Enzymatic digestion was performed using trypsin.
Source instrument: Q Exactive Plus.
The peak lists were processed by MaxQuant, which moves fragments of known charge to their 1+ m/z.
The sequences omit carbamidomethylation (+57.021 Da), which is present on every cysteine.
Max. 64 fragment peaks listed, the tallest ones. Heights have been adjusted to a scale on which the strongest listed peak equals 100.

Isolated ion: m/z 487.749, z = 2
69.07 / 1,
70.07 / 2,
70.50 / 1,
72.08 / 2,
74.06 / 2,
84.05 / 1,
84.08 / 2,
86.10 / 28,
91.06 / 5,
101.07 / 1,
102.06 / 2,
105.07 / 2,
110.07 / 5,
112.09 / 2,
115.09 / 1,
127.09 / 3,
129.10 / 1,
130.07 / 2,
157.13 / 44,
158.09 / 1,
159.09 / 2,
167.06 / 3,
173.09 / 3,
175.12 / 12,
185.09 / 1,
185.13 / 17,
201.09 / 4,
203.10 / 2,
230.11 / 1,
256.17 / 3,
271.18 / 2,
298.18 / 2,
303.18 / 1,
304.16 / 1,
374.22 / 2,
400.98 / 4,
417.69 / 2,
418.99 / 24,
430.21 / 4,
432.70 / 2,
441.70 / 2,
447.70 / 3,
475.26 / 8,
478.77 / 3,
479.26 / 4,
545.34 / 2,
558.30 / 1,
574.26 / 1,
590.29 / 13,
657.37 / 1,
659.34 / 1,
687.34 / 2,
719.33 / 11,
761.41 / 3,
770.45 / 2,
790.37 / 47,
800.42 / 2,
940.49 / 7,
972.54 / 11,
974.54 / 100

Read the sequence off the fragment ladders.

Given a precursor m/z of 487.749 and a charge of 2+, the neutral mass equals 973.483 Da.

y series, C-terminal end first, starting from the mass of water plus a proton (19.018):
y1 175.12: +156.10 = R
y2 303.18: +128.06 = Q
y3 374.22: +71.04 = A
y4 475.26: +101.04 = T
y5 590.29: +115.03 = D
y6 719.33: +129.04 = E
y7 790.37: +71.04 = A
Last y ion to whole peptide (MH+): 184.12 = a gap that fits A + L/I (order open)

The b ions, taken from the N-terminus, build up from a proton (1.007):
b2 185.13: +184.12 = a gap that fits A + L/I (order open)
b3 256.17: +71.04 = A

Putting the steps together: [184.12 Da]AEDTAQR. This is not a full sequence.

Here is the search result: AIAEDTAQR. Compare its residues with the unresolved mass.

AI weighs 184.121, for the gap of 184.12.
Whole peptide: calculated 973.483 Da, measured 973.483.

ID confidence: almost certain
Ion assignments: y1+ 175.12; y2+ 303.18; y3+ 374.22; y4+ 475.26; y5+ 590.29; y6+ 719.33; y7+ 790.37; b2+ 185.13; b3+ 256.17; y1-NH3+ 158.09; a2+ 157.13; internal TA 173.09; internal AE 201.09; imm. T 74.06; imm. E-H2O 84.05; imm. L/I 86.10; imm. Q 101.07; imm. E 102.06; imm. R-NH3 112.09